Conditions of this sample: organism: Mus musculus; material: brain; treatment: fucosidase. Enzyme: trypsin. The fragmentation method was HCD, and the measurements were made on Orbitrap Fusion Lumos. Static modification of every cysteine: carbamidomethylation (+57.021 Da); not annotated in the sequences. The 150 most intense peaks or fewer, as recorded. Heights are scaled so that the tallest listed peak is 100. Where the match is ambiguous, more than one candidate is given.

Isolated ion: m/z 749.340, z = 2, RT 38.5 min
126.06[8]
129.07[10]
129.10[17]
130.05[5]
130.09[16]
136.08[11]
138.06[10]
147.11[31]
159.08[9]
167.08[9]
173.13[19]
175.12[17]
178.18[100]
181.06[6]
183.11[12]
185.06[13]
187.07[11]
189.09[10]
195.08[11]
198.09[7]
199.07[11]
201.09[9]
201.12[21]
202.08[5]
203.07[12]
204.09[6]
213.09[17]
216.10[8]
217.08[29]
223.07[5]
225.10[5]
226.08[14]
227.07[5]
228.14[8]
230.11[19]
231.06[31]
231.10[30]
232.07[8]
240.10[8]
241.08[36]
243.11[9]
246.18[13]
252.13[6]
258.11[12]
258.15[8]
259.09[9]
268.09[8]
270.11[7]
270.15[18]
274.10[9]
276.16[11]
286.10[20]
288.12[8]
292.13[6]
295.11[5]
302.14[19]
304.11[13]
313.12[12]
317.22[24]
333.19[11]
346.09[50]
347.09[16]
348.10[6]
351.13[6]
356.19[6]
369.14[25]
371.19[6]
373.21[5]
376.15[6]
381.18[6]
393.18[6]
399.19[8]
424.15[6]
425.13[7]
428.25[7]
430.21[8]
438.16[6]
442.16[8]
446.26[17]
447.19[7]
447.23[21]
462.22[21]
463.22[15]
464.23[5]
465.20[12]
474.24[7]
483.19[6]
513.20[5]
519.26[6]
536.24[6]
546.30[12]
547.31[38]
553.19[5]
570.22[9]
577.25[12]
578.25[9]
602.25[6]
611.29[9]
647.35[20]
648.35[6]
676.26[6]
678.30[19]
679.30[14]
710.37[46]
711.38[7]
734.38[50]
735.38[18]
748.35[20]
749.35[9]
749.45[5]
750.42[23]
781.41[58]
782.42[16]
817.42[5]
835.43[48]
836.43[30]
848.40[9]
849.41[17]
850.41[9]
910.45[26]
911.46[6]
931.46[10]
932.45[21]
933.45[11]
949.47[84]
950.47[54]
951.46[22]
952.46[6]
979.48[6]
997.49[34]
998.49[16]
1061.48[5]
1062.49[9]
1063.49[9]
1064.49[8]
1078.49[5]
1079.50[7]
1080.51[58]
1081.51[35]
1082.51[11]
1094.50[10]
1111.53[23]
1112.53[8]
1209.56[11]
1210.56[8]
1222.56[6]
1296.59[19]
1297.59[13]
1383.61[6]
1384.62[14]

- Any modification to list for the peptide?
  Nope.

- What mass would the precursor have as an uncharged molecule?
  Taking the proton mass 1.00728 off the m/z and then multiplying by 2 gives 1496.665 Da.

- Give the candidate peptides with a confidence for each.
  EEQNSEAYTEAVK, 0.99

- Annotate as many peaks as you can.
  129.10 (y1-18) | 130.09 (y1-17) | 136.08 (immonium Y) | 147.11 (y1) | 231.10 (a2) | 241.08 (b2-18) | 246.18 (y2) | 259.09 (b2) | 270.11 (internal-SEA-18) | 288.12 (internal-SEA) | 302.14 (internal-TEA) | 317.22 (y3) | 369.14 (b3-18) | 428.25 (y4-18) | 446.26 (y4) | 465.20 (internal-EAYT) | 483.19 (b4-18) | 547.31 (y5) | 570.22 (b5-18) | 611.29 (y11-18^2+) | 710.37 (y6) | 711.38 (y6 M+1) | 781.41 (y7) | 782.42 (y7 M+1) | 910.45 (y8) | 911.46 (y8 M+1) | 979.48 (y9-18) | 997.49 (y9) | 998.49 (y9 M+1) | 1094.50 (y10-17) | 1111.53 (y10) | 1112.53 (y10 M+1) | 1222.56 (y11-17)